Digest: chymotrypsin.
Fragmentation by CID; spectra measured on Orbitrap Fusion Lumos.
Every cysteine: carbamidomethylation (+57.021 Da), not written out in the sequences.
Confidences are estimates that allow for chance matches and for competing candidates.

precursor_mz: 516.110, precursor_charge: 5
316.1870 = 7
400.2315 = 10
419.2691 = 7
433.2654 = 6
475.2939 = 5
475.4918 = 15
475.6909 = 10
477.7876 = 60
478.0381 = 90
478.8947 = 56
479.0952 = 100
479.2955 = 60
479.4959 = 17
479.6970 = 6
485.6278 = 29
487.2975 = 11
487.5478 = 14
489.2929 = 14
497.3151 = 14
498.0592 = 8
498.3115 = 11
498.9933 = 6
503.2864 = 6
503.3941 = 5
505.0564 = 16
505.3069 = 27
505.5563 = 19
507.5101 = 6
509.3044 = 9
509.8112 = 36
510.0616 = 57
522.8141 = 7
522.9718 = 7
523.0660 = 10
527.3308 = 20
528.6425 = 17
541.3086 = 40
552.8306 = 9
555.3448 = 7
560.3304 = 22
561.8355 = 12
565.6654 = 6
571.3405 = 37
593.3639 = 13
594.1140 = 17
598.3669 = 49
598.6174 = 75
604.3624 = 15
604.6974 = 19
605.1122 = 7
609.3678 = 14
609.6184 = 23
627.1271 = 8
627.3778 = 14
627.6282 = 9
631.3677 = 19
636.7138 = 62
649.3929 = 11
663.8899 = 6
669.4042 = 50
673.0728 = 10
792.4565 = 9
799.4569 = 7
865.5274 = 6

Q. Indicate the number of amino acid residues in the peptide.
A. The peptide is 23 residues long.

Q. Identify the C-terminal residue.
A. That is tryptophan (W).

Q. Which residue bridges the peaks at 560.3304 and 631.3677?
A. Difference 71.0373, in line with alanine (A) (residue mass 71.0371).

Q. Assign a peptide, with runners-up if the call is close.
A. AAIREKPVKEKAARTKPAAAKRW (99%)

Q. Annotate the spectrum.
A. {"489.29": "y3", "560.33": "y4", "631.37": "y5", "316.19": "y5(2+)", "799.46": "y7", "400.23": "y7(2+)", "663.89": "y12(2+)", "485.63": "y13(3+)", "792.46": "y14(2+)", "528.64": "y14(3+)", "571.34": "y15(3+)", "604.36": "y16(3+)", "636.71": "y17(3+)", "541.31": "b5", "669.40": "b6", "865.53": "b8", "433.27": "b8(2+)", "497.32": "b9(2+)", "561.84": "b10(2+)", "593.36": "b16(3+)", "649.39": "b18(3+)", "673.07": "b19(3+)", "552.83": "b10-H2O(2+)", "527.33": "internal IREK", "604.70": "y16(3+)+i"}